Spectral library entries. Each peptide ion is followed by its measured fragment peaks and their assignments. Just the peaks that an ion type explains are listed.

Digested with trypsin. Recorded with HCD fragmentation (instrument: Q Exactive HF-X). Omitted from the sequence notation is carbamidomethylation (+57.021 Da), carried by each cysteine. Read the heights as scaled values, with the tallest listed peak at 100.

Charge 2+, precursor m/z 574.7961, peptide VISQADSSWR
175.122:10% = y1
185.167:84% = a2
201.126:6% = internal IS
213.163:30% = b2
216.101:16% = internal SQ
287.139:5% = internal SQA
535.270:20% = y4
650.298:19% = y5
721.336:38% = y6
832.364:5% = y7-NH3
849.395:13% = y7
936.430:100% = y8
1049.519:5% = y9
Estimated probability: 0.99

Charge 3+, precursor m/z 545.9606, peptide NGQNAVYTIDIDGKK
101.073:27% = imm(Q)
129.104:78% = y1-H2O
130.088:26% = y1-NH3
136.078:100% = imm(Y)
147.115:68% = y1
172.074:25% = b2
332.234:32% = y3
447.264:21% = y4
485.216:23% = b5
560.349:28% = y5
675.375:73% = y6
788.464:37% = y7
889.513:47% = y8
1052.575:54% = y9
Estimated probability: 0.90

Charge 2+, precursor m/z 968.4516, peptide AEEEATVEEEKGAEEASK
129.104:17% = y1-H2O
147.115:24% = y1
201.090:49% = b2
234.147:49% = y2
259.096:24% = internal EE
305.186:41% = y3
330.134:56% = b3
434.232:25% = y4
459.179:34% = b4
530.214:28% = b5
563.272:16% = y5
613.255:39% = b6-H2O
631.263:30% = b6
691.335:56% = y7
703.849:18% = y13(2+)
712.321:43% = b7-H2O
730.339:16% = b7
739.365:42% = y14(2+)
803.887:30% = y15(2+)
819.433:28% = y8
868.414:47% = y16(2+)
948.474:25% = y9
959.443:72% = p-H2O(2+)
1077.530:35% = y10
1206.564:100% = y11
1305.633:41% = y12
1406.678:57% = y13
1477.721:20% = y14
Estimated probability: 0.99